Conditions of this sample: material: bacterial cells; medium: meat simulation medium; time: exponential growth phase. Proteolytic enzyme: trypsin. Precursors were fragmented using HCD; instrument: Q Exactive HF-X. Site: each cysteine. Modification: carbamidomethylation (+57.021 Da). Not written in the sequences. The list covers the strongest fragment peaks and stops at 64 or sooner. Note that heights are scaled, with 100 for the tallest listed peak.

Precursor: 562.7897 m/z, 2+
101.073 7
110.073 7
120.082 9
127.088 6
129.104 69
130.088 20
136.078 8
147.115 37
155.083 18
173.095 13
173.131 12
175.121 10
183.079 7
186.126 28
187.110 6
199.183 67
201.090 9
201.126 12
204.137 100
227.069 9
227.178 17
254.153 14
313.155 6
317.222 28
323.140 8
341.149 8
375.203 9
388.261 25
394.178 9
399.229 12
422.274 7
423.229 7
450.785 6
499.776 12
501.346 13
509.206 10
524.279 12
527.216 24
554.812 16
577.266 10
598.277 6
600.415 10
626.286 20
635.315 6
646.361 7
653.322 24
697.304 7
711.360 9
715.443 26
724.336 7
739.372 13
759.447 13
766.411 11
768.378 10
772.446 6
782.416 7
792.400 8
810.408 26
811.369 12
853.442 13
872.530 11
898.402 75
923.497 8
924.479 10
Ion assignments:
175.121 → y1 +R
375.203 → y3 +AE
577.266 → y5 +SD
724.336 → y6 +F
811.369 → y7 +S
898.402 → y8 +S
227.178 → b2 +LI
199.183 → a2
120.082 → immonium F
Interpretation: LISSFSDAER (confidence 95%)
Modifications: none
Molecular formula: C48H77N13O18
Error: +12.3 ppm
Share of listed intensity explained: 21%
Cleavages seen: 6 of 9
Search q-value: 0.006
Neutral mass: 1123.565 Da
Order not fixed by the main ion series: S6-D7, A8-E9
Apparently also in the isolation window: EAASIETFEK/2 at m/z 562.78, with y1 147.115, b2 201.090, y3 423.229, y4 524.279, y5 653.322, y6 766.411, y7 853.442, y8 924.479